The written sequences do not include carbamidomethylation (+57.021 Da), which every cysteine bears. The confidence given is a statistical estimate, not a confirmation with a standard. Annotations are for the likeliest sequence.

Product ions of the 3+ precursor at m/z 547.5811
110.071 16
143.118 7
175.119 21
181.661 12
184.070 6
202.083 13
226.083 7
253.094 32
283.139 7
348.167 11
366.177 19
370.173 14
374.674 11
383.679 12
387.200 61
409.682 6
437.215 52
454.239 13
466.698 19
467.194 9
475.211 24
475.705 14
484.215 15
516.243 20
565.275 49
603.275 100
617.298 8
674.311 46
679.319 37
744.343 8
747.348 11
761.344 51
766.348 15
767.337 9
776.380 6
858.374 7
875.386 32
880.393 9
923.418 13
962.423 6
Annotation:
175.12: y1
387.20: y3
516.24: y4
603.28: y5
674.31: y6
761.34: y7
875.39: y8
962.42: y9
253.09: b2
366.18: b3
437.22: b4
565.28: b5
283.14: b5²⁺
679.32: b6
766.35: b7
383.68: b7²⁺
880.39: b8
484.22: b9²⁺
370.17: y3-NH3
348.17: b3-H2O
374.67: b7-H2O²⁺
475.21: b9-H2O²⁺
475.71: b9-NH3²⁺
184.07: internal NS-H2O
202.08: internal NS
110.07: H immonium
Sequence: HDLAQNSNSASEPDR
Reliability: 99%
Mods: none; Calculated mass: 1639.7186 Da; Precursor mass error: +1.7 ppm; Bonds covered: 12 of 14; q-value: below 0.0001; Protein: Pyruvate dehydrogenase E1 component (aceE, P9WIS9); Taxon: Mycobacterium tuberculosis; Measured neutral mass: 1639.721 Da; Order not shown by the fragments: H1-D2, P13-D14

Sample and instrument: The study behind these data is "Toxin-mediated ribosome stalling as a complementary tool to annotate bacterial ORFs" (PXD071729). Organism of origin: Mycobacterium tuberculosis H37Rv. Protein digestion was performed with trypsin. Data were collected on Orbitrap Eclipse.